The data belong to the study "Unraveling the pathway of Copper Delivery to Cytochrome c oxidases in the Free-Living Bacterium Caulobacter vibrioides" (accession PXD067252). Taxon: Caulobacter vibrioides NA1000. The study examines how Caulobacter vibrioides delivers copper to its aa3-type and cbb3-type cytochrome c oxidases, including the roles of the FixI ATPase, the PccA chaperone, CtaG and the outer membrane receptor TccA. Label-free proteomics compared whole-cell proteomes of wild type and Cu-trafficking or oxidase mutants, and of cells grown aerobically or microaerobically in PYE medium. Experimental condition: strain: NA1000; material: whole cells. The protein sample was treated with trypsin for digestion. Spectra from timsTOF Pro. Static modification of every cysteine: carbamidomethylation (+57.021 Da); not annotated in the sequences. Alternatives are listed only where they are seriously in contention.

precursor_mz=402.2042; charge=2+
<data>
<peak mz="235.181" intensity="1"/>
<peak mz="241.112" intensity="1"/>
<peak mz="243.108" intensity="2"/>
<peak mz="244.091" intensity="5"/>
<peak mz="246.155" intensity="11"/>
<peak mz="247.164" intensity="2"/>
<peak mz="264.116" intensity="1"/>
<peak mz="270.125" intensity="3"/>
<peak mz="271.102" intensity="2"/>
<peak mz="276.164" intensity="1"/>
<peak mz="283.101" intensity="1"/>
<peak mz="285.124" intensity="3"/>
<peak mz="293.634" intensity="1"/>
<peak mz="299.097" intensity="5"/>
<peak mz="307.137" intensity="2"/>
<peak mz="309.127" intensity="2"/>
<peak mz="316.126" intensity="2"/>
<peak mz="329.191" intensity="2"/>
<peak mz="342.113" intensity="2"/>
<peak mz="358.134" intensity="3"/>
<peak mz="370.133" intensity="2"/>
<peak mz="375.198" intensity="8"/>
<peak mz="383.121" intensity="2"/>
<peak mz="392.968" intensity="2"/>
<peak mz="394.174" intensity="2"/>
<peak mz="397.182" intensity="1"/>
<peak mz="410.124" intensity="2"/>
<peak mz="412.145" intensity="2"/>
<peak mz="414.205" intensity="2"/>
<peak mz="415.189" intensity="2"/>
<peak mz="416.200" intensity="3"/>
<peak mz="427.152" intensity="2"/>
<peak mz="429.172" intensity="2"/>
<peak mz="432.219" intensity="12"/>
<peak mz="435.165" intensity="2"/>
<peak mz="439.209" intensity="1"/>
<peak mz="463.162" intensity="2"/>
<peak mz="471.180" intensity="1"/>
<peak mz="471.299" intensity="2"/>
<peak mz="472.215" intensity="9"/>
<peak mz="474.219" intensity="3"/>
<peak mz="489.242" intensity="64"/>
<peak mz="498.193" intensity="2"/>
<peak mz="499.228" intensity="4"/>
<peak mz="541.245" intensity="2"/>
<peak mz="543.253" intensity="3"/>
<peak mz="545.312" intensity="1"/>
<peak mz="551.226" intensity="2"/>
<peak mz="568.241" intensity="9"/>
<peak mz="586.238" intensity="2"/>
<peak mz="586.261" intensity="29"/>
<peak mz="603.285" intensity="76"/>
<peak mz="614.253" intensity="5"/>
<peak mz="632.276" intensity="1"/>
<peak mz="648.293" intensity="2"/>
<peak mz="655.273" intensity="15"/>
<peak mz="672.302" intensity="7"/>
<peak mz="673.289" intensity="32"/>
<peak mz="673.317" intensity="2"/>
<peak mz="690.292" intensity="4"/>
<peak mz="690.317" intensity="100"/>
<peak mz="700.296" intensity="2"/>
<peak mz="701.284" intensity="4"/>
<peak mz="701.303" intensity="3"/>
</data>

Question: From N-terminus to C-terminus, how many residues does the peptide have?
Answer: A total of 8 residues.

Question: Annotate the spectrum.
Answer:
| m/z | ion |
|---|---|
| 246.155 | y2 +AR |
| 375.198 | y3 +E |
| 432.219 | y4 +G |
| 489.242 | y5 +G |
| 603.285 | y6 +N |
| 690.317 | y7 +S |
| 414.205 | y4-H2O |
| 415.189 | y4-NH3 |
| 472.215 | y5-NH3 |
| 586.261 | y6-NH3 |
| 293.634 | y6-NH3^2+ |
| 672.302 | y7-H2O |
| 673.289 | y7-NH3 |
| 244.091 | int(GGE) |
| 316.126 | int(SNGG) |
| 358.134 | int(NGGE) |

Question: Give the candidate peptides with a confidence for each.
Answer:
1) LSNGGEAR, 99%

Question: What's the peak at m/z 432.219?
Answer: m/z 432.219 corresponds to y4, i.e. the last 4 residues (GEAR), charge 1+.